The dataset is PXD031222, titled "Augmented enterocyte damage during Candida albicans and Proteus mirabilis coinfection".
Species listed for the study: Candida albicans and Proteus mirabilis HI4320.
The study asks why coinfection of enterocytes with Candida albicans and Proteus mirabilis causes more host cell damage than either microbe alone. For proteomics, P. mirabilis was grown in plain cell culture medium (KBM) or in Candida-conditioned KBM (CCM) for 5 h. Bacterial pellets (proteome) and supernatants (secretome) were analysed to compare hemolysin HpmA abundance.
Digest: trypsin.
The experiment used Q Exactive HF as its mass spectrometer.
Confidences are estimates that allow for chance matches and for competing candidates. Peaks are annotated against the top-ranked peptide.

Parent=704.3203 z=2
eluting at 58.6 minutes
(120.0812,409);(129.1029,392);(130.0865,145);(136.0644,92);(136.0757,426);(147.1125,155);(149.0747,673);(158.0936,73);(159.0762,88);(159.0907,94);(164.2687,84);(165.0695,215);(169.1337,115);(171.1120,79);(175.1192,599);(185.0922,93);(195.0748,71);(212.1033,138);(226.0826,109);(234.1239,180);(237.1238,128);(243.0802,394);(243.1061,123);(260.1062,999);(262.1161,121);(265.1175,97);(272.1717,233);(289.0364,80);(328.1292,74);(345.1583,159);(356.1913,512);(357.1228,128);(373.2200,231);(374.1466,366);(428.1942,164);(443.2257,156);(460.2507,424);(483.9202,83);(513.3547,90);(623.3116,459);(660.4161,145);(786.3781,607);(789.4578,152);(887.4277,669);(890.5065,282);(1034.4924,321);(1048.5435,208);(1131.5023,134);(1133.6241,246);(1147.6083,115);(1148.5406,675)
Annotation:
175.1192 y1 +R
373.2200 y3 +PT
460.2507 y4 +S
623.3116 y5 +Y
786.3781 y6 +Y
887.4277 y7 +T
1034.4924 y8 +F
1148.5406 y9 +N
260.1062 b2 +MQ
374.1466 b3 +N
158.0936 y1-17
356.1913 y3-17
443.2257 y4-17
1131.5023 y9-17
243.0802 b2-17
357.1228 b3-17
185.0922 int(SP)
234.1239 int(NF-28)
237.1238 int(TY-28)
262.1161 int(NF)
265.1175 int(TY)
120.0812 imm(F)
136.0757 imm(Y)
Shortlist:
1. MQNFTYYSPTR	high
Chemical formula: C63H90N16O19S; Theoretical neutral mass: 1406.6289 Da; Matched intensity: 64%; Cleavages seen: 8 of 10; From protein: Iron-containing alcohol dehydrogenase (PMI0025, B4F2Z3); Position in protein: 1-11; Order taken from the database: M1-Q2, P9-T10